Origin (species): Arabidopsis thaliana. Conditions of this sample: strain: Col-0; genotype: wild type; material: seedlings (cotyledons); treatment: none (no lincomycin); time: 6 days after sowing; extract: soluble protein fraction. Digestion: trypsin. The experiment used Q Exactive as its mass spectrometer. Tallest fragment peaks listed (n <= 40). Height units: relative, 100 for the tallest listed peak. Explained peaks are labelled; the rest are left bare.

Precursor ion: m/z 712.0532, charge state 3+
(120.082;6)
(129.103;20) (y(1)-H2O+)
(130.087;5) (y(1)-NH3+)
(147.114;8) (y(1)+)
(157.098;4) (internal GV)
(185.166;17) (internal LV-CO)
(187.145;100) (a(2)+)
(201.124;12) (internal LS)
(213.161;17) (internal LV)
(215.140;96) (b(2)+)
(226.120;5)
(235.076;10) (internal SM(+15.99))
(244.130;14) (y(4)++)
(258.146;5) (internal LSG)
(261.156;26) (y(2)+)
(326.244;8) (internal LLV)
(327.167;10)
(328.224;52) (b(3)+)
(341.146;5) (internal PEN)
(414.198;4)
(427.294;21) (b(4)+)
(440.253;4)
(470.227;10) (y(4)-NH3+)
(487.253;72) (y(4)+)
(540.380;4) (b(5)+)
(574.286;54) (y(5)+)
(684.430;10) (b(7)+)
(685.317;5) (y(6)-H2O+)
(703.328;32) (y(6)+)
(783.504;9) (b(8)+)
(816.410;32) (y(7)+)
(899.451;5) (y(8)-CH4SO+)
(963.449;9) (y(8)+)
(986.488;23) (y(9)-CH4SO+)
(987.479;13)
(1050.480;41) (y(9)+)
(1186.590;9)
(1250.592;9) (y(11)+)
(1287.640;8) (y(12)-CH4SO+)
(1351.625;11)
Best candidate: TLLVLSGVTSISM(+15.99)LESPENK [high]
Modifications: oxidation on M13 | Chemical formula: C92H160N22O33S | Calculated mass: 2133.1239 Da | Mass error: +6.5 ppm | Cleavages seen: 15 of 19 | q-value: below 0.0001 | Precursor neutral mass: 2133.138 Da | Order taken from the database: T1-L2, S6-G7, S10-I11, P17-E18